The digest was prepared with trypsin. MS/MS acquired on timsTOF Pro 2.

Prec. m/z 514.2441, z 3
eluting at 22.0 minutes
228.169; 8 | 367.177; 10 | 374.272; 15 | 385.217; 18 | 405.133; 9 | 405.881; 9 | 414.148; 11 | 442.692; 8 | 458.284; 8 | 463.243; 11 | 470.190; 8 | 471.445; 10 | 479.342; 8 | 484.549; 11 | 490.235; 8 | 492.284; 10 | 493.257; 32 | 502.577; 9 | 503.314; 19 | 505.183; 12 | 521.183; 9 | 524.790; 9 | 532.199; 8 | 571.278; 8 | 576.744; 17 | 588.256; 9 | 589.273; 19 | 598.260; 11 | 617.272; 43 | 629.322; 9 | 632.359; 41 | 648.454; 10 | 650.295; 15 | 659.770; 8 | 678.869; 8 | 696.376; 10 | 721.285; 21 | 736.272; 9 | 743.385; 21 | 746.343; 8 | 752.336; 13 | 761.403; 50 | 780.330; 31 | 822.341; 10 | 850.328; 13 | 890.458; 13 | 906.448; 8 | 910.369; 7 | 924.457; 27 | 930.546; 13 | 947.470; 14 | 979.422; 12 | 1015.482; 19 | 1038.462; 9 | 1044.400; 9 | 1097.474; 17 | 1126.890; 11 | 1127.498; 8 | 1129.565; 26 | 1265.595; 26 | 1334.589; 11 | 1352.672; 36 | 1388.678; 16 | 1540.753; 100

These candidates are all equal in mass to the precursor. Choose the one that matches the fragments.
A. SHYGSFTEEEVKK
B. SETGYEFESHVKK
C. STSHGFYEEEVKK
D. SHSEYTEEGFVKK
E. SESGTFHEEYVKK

STSHGFYEEEVKK (C).

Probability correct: 0.99
Explained peaks:
ion	m/z
y3	374.27
y4	503.31
y5	632.36
y6	761.40
y7	924.46
y10	1265.60
y11	1352.67
b5	470.19
b6	617.27
b7	780.33
y6-H2O	743.39
y7-H2O	906.45
a6	589.27
a7	752.34